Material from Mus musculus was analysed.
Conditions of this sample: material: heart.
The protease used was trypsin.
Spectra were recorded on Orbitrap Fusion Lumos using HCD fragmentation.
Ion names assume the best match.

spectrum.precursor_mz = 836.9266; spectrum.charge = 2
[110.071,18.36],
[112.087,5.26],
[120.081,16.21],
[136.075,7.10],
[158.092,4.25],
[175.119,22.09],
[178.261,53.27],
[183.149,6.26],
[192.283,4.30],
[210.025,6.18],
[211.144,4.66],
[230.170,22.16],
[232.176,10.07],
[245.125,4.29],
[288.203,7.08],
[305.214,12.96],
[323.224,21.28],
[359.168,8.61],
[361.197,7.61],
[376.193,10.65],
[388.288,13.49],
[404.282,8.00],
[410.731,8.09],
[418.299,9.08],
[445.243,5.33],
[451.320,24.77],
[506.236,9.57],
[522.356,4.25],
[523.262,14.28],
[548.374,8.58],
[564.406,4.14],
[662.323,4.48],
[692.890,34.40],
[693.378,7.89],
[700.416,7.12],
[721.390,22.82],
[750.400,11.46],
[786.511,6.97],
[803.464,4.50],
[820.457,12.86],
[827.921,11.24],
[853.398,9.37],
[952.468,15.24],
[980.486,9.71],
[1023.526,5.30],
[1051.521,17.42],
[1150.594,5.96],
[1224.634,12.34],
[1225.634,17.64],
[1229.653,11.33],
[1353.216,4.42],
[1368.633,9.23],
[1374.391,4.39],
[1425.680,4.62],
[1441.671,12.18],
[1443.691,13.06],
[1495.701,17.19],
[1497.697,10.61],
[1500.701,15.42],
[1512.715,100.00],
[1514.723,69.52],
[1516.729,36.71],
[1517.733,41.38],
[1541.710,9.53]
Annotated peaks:
175.119 → y1
376.193 → y4
523.262 → y5
853.398 → y8
952.468 → y9
692.890 → y10++
750.400 → y11++
721.390 → b3
820.457 → b4
980.486 → b5
1051.521 → b6
1150.594 → b7
158.092 → y1-NH3
245.125 → y2-NH3
359.168 → y4-NH3
506.236 → y5-NH3
1023.526 → a6
827.921 → precursor-H2O++
112.087 → R-NH3 immonium
120.081 → F immonium
305.214 → tag ion
Plausible peptides:
  [Acetyl]-MDK[TMTpro]VC[Carbamidomethyl]AVFGGSR (prob. 99%)
Modified residues: acetylation on the N-terminus, a TMTpro tag on K3 and carbamidomethylation on C5; Elemental formula: C65[13C]7H118N18[15N]2O21S2; Monoisotopic mass: 1671.8397 Da; Error: -0.7 ppm; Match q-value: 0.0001; Taxon: Mus musculus